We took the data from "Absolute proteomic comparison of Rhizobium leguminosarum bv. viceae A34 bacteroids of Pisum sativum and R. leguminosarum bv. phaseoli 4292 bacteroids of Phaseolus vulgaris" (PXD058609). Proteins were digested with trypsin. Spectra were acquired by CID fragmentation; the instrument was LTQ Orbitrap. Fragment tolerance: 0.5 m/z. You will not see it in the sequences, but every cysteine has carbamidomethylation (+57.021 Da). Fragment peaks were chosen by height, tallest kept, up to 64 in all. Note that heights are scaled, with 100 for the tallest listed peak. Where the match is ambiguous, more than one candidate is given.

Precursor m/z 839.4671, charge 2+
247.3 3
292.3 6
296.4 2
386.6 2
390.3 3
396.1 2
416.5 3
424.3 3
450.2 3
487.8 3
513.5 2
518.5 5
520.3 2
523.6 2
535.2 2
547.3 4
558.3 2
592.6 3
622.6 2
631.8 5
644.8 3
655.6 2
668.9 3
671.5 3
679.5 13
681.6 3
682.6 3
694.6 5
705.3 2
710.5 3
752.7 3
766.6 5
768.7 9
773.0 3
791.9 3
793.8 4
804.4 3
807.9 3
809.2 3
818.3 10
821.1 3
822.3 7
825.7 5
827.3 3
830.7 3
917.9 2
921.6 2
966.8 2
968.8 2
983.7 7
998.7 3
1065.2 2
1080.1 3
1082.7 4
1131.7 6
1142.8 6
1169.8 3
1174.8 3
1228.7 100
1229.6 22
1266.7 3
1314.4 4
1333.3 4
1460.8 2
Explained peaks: {"y4": 416.5, "b4": 450.2, "b5": 547.3, "y6": 558.3, "y7": 671.5, "b6": 710.5, "y8": 768.7, "y10": 968.8, "y11": 1131.7, "b11-NH3": 1174.8, "y12": 1228.7, "y12 13C": 1229.6}
Sequences that fit:
* SAYKPYEAPIAAAVVK - 99%
Modified residues: none
Theoretical neutral mass: 1676.9138 Da
Explained intensity: 46%
Bonds covered: 7 of 15
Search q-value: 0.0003
Organism: Rhizobium leguminosarum
Order taken from the database: S1-K4, E7-A8, A13-K16